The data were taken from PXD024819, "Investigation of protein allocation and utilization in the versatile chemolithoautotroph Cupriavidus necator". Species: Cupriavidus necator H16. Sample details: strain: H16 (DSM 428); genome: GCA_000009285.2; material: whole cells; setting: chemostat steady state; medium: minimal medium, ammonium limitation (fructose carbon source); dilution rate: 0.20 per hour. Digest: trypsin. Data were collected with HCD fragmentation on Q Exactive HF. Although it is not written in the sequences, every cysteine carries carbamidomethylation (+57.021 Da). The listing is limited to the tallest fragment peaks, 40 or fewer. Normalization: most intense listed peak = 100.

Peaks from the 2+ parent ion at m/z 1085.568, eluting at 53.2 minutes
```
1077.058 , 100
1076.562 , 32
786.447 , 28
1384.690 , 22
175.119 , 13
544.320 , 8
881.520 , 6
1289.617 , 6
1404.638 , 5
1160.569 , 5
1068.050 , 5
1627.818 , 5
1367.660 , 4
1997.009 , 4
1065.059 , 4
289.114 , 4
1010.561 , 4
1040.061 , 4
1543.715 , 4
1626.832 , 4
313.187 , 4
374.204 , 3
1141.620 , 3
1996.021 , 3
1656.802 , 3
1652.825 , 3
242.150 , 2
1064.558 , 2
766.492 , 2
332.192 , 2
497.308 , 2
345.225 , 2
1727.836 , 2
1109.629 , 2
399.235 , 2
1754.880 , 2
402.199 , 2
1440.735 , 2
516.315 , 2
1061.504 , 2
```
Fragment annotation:
ion	m/z
y1	175.119
b2	242.150
b3	313.187
y3	345.225
y4-NH3	399.235
b5	497.308
y5	544.320
b7	766.492
y7	786.447
b8	881.520
b9	1010.561
y9	1061.504
parent-H2O^2	1076.562
parent-NH3^2	1077.058
b10	1109.629
y10	1160.569
y11	1289.617
b12-NH3	1367.660
b12	1384.690
y12	1404.638
y13-NH3	1543.715
y14-NH3	1656.802
y15-NH3	1727.836
b15	1754.880
b18	1996.021
b18 M+1	1997.009
Candidate: QLALAIRDEVCDLEQAGIR (confidence 99%)
Modifications: only the fixed ones
Molecular formula: C91H156N28O31S
Calculated monoisotopic mass: 2169.1212 Da
Intensity explained: 86%
Bond coverage: 12 of 18
From protein: 5-methyltetrahydropteroyltriglutamate--homocysteine methyltransferase (metE, Q0K0V6)
Location: 577-595
Order not fixed by the main ion series: Q1-L2, L4-A5, I6-R7, C11-D12, L13-E14, G17-I18